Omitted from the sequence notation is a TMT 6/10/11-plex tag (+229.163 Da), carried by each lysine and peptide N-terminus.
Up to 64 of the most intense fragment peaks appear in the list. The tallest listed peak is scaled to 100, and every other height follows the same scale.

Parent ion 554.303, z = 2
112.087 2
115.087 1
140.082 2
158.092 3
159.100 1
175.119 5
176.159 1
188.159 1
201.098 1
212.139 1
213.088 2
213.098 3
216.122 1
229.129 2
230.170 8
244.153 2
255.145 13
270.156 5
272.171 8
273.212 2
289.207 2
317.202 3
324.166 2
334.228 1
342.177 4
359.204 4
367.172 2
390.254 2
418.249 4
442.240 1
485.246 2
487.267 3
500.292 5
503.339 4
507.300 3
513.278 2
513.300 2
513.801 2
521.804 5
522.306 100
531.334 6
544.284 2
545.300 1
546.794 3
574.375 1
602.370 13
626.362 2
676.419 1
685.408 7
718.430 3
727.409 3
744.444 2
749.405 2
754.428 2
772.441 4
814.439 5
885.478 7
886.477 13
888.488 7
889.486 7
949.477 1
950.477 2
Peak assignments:
y1: 175.119
y2: 272.171
y3: 359.204
b1: 317.202
b2: 418.249
b3: 531.334
b4: 602.370
b5: 749.405
y1-NH3: 158.092
y2-NH3: 255.145
y3-NH3: 342.177
y4-CH4SO: 442.240
y5-CH4SO: 513.278
y6-CH4SO: 626.362
y7-CH4SO: 727.409
b5-CH4SO: 685.408
b6-CH4SO: 772.441
a1: 289.207
a2: 390.254
a3: 503.339
a4: 574.375
parent-CH4SO^2: 522.306
parent-H2O^2: 545.300
Imm-R-NH3: 112.087
cleaved tag: 230.170
Candidate sequences:
1. STLAM[+15.9949]SPR, almost certain
Elemental formula: C43[13C]4H83N12[15N]O15S; Calculated mass: 1106.5957 Da; Bonds covered: 7 of 7; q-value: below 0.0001

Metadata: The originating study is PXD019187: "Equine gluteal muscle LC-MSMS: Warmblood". Derived from Equus caballus. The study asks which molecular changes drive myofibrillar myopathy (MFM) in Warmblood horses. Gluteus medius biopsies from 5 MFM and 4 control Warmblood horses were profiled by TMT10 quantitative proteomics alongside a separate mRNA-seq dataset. Recorded for this sample: strain: Warmblood; material: gluteus medius muscle; mixed groups: myofibrillar myopathy and control horses in one TMT10 set; extract: RIPA buffer protein extract, tryptic peptides. Enzymatic digestion was performed using trypsin. Source instrument: Q Exactive HF.